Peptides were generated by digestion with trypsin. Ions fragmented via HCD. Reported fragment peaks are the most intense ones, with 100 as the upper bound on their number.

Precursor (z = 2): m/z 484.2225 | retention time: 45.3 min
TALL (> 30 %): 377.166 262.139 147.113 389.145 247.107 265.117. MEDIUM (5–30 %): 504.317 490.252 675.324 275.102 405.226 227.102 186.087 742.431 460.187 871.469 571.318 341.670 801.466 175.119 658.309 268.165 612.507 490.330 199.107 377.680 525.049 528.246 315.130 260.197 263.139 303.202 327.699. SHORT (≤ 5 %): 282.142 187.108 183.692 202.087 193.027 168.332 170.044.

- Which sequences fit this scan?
  EYNAIN[Deamidated]DK
Conf.: 0.99
Could also be: none in contention

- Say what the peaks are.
  377.166 y3, 262.139 y2, 147.113 y1, 389.145 b3-H2O, 265.117 a2, 490.252 y4, 675.324 y6, 275.102 b2-H2O, 186.087 internal NA, 460.187 b4-H2O, 658.309 y6-NH3

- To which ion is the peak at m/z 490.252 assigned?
  The peak at m/z 490.252 is assigned to y4, which represents the last 4 residues (INDK), charge 1+.